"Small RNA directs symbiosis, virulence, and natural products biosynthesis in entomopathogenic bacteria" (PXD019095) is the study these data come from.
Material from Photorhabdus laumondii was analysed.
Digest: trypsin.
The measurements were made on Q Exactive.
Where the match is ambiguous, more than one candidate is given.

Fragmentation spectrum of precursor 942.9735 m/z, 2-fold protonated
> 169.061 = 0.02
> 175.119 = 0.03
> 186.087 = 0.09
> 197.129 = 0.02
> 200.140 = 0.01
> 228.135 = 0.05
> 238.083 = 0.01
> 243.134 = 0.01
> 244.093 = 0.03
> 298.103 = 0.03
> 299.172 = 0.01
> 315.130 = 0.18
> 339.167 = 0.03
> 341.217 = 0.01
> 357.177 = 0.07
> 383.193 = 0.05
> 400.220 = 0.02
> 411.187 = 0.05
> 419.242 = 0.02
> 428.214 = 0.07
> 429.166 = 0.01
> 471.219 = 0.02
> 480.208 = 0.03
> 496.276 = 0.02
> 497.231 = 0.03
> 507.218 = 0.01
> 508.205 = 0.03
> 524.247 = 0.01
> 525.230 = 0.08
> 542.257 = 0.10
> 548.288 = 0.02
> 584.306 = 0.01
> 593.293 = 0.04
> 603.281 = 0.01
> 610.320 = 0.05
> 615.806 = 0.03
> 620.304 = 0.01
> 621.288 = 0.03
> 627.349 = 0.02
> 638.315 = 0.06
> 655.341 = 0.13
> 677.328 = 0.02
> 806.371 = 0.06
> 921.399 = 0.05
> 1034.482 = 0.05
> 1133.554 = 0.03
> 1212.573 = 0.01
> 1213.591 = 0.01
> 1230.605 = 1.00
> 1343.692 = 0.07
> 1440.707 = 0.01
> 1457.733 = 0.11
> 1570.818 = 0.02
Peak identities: {"169.061": "b2-NH3", "175.119": "y1", "186.087": "b2", "197.129": "int(PV)", "200.140": "int(LN-CO)", "228.135": "int(LN)", "243.134": "int(EL)", "244.093": "int(NE)", "298.103": "b3-NH3", "315.130": "b3", "339.167": "int(NEL-H2O)", "341.217": "int(LNI)", "357.177": "int(NEL)", "400.220": "a4", "411.187": "b4-NH3", "419.242": "y3", "428.214": "b4", "471.219": "int(NELN)", "524.247": "b5-H2O", "525.230": "b5-NH3", "542.257": "b5", "548.288": "y4", "615.806": "y10++", "627.349": "a6", "638.315": "b6-NH3", "655.341": "b6", "677.328": "y5", "806.371": "y6", "921.399": "y7", "1034.482": "y8", "1133.554": "y9", "1230.605": "y10", "1343.692": "y11", "1440.707": "y12-NH3", "1457.733": "y12", "1570.818": "y13"}
Matches:
1) ANELNIPVIDEEEMIR: 99%
Monoisotopic mass: 1883.9299 Da
Backbone bonds with an ion: 13 of 15
Protein match: DNA ligase (ligA, Q7MBH2)
Protein positions: 653-668
Species: Photorhabdus laumondii